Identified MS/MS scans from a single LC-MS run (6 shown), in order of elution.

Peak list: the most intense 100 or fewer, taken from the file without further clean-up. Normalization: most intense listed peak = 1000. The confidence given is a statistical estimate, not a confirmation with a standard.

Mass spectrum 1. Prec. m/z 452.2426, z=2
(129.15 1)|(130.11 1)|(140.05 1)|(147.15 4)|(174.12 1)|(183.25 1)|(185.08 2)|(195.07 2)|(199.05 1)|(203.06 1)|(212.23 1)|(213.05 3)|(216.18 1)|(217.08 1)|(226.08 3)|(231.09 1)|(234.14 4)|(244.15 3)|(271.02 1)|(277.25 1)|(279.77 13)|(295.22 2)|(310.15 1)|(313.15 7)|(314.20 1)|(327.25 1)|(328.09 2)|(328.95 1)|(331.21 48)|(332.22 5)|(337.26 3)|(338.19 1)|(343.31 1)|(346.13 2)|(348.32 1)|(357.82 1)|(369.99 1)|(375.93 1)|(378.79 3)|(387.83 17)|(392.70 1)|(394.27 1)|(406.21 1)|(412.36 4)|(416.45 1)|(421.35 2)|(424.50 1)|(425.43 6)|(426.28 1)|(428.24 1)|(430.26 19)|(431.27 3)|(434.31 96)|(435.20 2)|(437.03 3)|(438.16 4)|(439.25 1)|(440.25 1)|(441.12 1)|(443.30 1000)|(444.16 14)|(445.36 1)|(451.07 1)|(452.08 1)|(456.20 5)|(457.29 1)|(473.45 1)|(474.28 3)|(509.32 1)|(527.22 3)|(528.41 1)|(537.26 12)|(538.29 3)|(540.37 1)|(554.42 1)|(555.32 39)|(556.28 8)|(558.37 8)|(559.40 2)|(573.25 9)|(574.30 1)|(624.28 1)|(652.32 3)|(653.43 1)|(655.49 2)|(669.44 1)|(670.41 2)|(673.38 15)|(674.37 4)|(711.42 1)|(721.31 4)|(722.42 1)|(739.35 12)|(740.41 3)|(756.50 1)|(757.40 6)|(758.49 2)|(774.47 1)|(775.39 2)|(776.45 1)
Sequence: Q[Deamidated]TDKVPSK
Confidence: 98%
Peak annotations:
- y3+, 331.21
- b5-H2O+, 555.32
- parent-H2O++, 443.30

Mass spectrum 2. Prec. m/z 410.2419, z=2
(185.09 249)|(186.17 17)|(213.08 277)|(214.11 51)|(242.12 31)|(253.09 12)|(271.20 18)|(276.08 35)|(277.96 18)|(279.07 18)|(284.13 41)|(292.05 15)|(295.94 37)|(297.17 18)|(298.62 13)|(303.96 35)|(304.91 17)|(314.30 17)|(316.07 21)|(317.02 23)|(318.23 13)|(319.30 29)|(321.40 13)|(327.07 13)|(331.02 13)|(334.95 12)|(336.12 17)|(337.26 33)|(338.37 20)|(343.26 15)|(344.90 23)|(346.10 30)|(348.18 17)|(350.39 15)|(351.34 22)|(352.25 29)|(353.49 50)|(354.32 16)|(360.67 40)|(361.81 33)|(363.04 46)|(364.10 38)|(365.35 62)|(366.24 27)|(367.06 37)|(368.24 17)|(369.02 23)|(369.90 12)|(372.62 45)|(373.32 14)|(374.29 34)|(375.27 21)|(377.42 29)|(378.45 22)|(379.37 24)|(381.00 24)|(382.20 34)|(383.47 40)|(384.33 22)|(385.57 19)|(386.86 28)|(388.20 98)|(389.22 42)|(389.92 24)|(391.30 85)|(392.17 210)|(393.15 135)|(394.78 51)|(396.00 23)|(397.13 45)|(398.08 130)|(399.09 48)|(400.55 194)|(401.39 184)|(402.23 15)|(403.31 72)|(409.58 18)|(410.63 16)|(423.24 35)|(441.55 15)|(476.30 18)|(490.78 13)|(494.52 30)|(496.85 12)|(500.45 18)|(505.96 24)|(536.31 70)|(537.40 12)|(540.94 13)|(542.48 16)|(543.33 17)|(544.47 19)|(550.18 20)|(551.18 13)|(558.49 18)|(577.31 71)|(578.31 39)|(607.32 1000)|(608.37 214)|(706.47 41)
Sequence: IVALM[Oxidation]TR
Confidence: 95%
Peak annotations:
- y2+, 276.08
- y3+, 423.24
- y4+, 536.31
- y5+, 607.32
- b2+, 213.08
- b3+, 284.13
- a2+, 185.09
- y4+ isotope, 537.40
- y5+ isotope, 608.37

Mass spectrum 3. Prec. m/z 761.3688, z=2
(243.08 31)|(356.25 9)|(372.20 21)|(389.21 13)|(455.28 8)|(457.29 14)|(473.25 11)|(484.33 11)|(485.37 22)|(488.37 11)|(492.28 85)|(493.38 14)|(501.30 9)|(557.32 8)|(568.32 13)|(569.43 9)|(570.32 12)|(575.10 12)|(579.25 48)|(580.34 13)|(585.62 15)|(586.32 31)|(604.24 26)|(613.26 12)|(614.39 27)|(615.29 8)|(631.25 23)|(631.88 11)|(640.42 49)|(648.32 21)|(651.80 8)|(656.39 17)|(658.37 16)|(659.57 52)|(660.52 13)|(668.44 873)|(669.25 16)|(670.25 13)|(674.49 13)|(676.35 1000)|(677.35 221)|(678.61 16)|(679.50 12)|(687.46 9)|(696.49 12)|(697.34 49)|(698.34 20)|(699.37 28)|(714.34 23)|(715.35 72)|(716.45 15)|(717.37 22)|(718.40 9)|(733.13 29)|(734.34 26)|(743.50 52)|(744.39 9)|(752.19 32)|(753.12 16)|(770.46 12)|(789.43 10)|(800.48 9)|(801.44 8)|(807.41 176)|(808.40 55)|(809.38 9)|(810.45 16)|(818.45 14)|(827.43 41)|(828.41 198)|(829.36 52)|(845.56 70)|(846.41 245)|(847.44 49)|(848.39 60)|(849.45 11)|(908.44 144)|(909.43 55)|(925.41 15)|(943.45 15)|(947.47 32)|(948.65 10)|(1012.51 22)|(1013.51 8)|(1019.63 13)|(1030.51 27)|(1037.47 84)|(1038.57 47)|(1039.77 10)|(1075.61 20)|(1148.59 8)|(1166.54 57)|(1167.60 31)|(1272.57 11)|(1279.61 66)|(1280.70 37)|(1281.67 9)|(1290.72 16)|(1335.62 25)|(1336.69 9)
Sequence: LQ[Deamidated]LEETMPSPYGR
Confidence: 98%
Peak annotations:
- y4+, 492.28
- y5+, 579.25
- y6+, 676.35
- y7+, 807.41
- y8+, 908.44
- y9+, 1037.47
- y10+, 1166.54
- y11+, 1279.61
- y11++, 640.42
- b2+, 243.08
- b4+, 485.37
- b5+, 614.39
- b6+, 715.35
- b7+, 846.41
- b9+, 1030.51
- b6-H2O+, 697.34
- b7-H2O+, 828.41
- b9-H2O+, 1012.51
- a5+, 586.32
- y4+ isotope, 493.38
- y5+ isotope, 580.34
- b5+ isotope, 615.29
- y6+ isotope, 677.35
- b6+ isotope, 716.45
- y7+ isotope, 808.40
- b7+ isotope, 847.44
- y8+ isotope, 909.43
- y9+ isotope, 1038.57
- y10+ isotope, 1167.60
- y11+ isotope, 1280.70

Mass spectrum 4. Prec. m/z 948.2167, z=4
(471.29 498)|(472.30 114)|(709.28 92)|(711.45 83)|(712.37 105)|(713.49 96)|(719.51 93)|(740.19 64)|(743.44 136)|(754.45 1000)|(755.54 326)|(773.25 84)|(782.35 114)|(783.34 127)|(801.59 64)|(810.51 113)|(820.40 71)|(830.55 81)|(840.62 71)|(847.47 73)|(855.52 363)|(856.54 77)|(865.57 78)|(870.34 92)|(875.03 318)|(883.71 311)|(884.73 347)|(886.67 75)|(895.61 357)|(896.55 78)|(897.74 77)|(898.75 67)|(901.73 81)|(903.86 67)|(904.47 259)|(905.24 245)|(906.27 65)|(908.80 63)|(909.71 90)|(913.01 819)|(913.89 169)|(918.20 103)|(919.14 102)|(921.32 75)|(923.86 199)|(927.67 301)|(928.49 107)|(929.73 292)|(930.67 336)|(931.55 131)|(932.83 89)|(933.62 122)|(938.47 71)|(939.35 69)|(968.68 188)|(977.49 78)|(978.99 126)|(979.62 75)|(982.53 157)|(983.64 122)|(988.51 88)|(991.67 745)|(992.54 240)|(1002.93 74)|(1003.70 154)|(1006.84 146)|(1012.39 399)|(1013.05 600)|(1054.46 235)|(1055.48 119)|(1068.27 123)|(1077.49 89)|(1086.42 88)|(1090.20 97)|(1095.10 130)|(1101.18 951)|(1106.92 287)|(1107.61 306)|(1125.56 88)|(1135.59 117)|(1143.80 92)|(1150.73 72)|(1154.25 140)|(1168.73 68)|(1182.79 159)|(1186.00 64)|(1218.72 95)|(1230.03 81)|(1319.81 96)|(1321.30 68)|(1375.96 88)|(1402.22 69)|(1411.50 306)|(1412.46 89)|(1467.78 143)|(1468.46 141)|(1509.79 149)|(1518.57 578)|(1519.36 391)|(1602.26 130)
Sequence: GDLDTAAVKVEFDEEFSGAPVEGAGEEALTPSVPINK with an M+1 precursor
Confidence: 90%
Peak annotations:
- y4+, 471.29
- y7+, 754.45
- y8+, 855.52
- y11+, 1168.73
- y18++, 904.47
- y21++, 1012.39
- b8+, 743.44
- b15++, 810.51
- b17++, 927.67
- b19++, 991.67
- b22++, 1154.25
- b23++, 1182.79
- b27++, 1375.96
- b28++, 1411.50
- b29++, 1467.78
- b30++, 1518.57
- b19-H2O++, 982.53
- y9+ or y20++, 968.68
- y4+ isotope, 472.30
- y7+ isotope, 755.54
- y8+ isotope, 856.54

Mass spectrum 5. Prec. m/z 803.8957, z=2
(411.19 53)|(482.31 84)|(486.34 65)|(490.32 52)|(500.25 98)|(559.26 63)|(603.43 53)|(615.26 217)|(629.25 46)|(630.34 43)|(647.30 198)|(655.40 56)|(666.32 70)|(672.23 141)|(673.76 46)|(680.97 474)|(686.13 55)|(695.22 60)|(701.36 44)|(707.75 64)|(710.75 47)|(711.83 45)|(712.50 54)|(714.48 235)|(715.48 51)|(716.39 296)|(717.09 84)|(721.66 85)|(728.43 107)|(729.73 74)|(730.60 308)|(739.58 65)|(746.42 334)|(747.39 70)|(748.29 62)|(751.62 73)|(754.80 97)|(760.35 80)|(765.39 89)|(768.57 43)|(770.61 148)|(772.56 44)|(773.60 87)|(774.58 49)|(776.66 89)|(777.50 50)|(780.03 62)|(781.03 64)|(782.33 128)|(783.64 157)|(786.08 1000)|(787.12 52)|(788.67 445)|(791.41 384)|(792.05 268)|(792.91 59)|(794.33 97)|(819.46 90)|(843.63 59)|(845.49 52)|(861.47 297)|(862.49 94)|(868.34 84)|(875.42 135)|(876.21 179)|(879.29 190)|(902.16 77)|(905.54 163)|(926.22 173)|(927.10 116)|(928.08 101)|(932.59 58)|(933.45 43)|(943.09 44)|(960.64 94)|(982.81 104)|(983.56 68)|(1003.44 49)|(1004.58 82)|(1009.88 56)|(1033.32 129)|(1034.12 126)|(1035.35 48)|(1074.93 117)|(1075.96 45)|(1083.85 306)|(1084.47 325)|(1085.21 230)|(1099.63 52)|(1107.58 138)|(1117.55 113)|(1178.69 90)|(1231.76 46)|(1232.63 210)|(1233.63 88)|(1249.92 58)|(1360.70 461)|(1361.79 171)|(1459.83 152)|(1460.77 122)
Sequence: EDLAAFVEELDKVE
Confidence: 99%
Peak annotations:
- y4+, 490.32
- y5+, 603.43
- y7+, 861.47
- y8+, 960.64
- y9+, 1107.58
- y10+, 1178.69
- y13++, 739.58
- b5+, 500.25
- b6+, 647.30
- b7+, 746.42
- b8+, 875.42
- b9+, 1004.58
- b10+, 1117.55
- b11+, 1232.63
- b12+, 1360.70
- b12++, 680.97
- b13+, 1459.83
- b4-H2O+, 411.19
- b5-H2O+, 482.31
- b6-H2O+, 629.25
- b7-H2O+, 728.43
- b10-H2O+, 1099.63
- b13++ or y13-H2O++, 730.60
- b7+ isotope, 747.39
- y7+ isotope, 862.49
- b11+ isotope, 1233.63
- b12+ isotope, 1361.79

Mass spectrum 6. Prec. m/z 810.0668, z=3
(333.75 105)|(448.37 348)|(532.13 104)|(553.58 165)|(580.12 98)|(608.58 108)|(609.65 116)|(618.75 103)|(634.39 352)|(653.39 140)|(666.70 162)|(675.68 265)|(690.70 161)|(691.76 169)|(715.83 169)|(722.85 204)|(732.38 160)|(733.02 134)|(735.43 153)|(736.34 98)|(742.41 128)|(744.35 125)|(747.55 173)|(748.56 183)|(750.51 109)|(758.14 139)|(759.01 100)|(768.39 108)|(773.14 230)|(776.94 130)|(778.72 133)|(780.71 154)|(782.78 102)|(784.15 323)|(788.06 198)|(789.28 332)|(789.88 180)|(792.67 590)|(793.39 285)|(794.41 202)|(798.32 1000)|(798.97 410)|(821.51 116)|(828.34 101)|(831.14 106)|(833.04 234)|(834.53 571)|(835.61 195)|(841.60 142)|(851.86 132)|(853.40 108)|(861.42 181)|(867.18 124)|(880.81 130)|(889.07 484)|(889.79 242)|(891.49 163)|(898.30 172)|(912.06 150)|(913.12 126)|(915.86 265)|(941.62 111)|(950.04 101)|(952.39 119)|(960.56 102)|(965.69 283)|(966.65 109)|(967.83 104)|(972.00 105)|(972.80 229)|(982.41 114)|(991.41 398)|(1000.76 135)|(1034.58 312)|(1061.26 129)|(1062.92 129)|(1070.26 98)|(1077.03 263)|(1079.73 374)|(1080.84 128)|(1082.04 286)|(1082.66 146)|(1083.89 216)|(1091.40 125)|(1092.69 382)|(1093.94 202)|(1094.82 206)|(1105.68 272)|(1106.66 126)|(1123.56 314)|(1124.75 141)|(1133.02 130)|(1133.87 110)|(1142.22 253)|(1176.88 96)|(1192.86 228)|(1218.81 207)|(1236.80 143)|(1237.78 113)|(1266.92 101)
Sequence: SGTPSGPDFNYILNMSLWSLTK
Confidence: 90%
Peak annotations:
- y4+, 448.37
- y5+, 634.39
- y6+, 747.55
- y7+, 834.53
- y8+, 965.69
- y9+, 1079.73
- y10+, 1192.86
- y11++, 653.39
- b10+, 960.56
- b11+, 1123.56
- b13++, 675.68
- b14++, 732.38
- b15++, 798.32
- b16++, 841.60
- b18++, 991.41
- b19++, 1034.58
- b17-H2O++, 889.07
- y7+ isotope, 835.61
- y8+ isotope, 966.65
- y9+ isotope, 1080.84
- b11+ isotope, 1124.75

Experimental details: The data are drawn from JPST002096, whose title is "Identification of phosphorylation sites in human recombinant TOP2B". The sample comes from Homo sapiens. The study asks how ERK1 and ERK2 regulate TOP2B during immediate early gene transcription. Recombinant deubiquitinated human TOP2B purified from HEK293 cells was phosphorylated in vitro by ERK1 or ERK2 forms, or given kinase storage buffer only, and the TOP2B gel band was analysed to map phosphorylation sites. In vitro kinase assay, SDS-PAGE, TOP2B band excised; in-gel reduction (TCEP), alkylation (iodoacetamide), trypsin digestion; nano C18 LC, 60 min gradient; LTQ-Orbitrap Velos Pro, positive mode, top-10 data-dependent CID; Mascot phosphosite search. Sample conditions: strain: HEK293 (protein source); material: recombinant deubiquitinated TOP2B protein, gel band; treatment: none (ERK storage buffer); method: nano C18 LC-MS/MS, LTQ-Orbitrap Velos Pro, CID top-10. Enzymatic digestion was performed using trypsin. Fragmentation technique: CID. The fragment scans are low resolution (about ±0.5 m/z).